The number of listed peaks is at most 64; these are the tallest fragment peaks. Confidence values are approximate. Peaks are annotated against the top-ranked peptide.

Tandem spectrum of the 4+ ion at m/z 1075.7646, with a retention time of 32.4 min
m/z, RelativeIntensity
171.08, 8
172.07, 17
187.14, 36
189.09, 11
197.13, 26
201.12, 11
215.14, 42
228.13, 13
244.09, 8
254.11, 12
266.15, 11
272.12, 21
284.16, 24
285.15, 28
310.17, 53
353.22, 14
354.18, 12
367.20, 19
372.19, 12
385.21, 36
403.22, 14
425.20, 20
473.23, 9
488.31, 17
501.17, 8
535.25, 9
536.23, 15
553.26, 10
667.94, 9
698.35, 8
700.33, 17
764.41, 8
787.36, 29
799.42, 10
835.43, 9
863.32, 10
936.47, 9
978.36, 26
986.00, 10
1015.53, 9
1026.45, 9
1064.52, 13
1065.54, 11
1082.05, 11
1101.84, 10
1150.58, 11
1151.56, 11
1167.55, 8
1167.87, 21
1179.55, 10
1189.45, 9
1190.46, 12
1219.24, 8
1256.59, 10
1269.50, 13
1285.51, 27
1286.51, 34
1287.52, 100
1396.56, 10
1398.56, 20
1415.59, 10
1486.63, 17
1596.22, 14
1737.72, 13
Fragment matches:
m/z 1287.52: y10
m/z 310.17: y2
m/z 215.14: b2
m/z 187.14: a2
m/z 385.21: b4-H2O
m/z 787.36: y6
m/z 285.15: LNG internal
m/z 197.13: b2-H2O
m/z 284.16: b3-H2O
m/z 1398.56: y11-NH3
m/z 425.20: y3
m/z 172.07: NG internal
m/z 700.33: y5
m/z 1486.63: y12
m/z 536.23: y4-NH3
m/z 403.22: b4
m/z 1737.72: y14
m/z 228.13: LN internal
m/z 1269.50: y10-H2O
m/z 372.19: DKQ internal
m/z 1190.46: y9
m/z 189.09: TS internal
m/z 201.12: IS internal
m/z 1415.59: y11
m/z 553.26: y4
m/z 535.25: y4-H2O
m/z 171.08: TS-H2O internal
m/z 1167.55: y29+++
m/z 244.09: QD internal
m/z 501.17: PNC[+57.0215]E internal
Best match: LTSTLNGISILNDKQHVDHYTLVNHAQPNC[+57.0215]ESFQDYK
Probability: 0.90
Mods: carbamidomethylation on C30
Error: -8.4 ppm
Explained intensity: 59%
Bond coverage: 13 of 36
Protein match: FeS assembly protein SufD (Fjoh_1180, A5FKQ4)
Protein positions: 278-314
Species: Flavobacterium johnsoniae
Observed mass: 4299.029 Da

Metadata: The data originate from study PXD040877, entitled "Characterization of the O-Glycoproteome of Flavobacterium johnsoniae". Taxon: Flavobacterium johnsoniae UW101. Sample conditions: strain: UW101; material: soluble fraction; extract: SDS-PAGE gel bands, trypsin digest. Protease used: trypsin. MS used: Orbitrap Fusion Lumos.